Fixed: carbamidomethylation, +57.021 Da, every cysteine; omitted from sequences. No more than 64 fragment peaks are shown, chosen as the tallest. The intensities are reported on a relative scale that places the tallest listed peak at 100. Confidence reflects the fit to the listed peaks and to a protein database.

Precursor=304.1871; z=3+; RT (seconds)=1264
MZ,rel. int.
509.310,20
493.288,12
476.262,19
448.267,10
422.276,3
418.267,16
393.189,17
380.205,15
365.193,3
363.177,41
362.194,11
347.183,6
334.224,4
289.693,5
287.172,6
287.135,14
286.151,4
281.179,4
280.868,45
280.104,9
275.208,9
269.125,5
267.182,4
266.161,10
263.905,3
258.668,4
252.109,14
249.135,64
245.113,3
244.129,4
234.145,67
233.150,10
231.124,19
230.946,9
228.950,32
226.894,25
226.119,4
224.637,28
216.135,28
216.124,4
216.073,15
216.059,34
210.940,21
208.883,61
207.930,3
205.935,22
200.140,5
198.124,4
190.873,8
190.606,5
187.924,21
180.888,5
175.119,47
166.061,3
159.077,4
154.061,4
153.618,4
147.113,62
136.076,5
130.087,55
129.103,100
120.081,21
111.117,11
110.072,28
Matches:
* KHNLLASK: 0.98
Mods: none | Molecular formula: C40H71N13O11 | Calculated monoisotopic mass: 909.5396 Da | Precursor error: -0.1 ppm | Backbone bonds with an ion: 5 of 7 | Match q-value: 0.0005 | Source protein: Spectrin beta chain, non-erythrocytic 1 (SPTBN1, Q01082) | Protein's organism: Homo sapiens | Neutral mass: 909.539 Da | Order not shown by the fragments: K1-H2, L5-A6
Marked peaks: 110.072 = H immonium, 129.103 = y1-H2O, 130.087 = y1-NH3, 147.113 = y1, 190.606 = b3^2+, 216.135 = y2-H2O, 234.145 = y2, 249.135 = b2-NH3, 266.161 = b2, 287.172 = y3-H2O, 362.194 = b3-H2O, 363.177 = b3-NH3, 365.193 = int. HNL, 380.205 = b3, 418.267 = y4, 476.262 = b4-NH3, 493.288 = b4

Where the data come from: Sample details: material: SDS-PAGE gel band of immunoprecipitate; treatment: immunoprecipitation with monoclonal antibody; extract: antibody pull-down, in-gel digest. Cleavage enzyme: trypsin. Peptides were fragmented with HCD.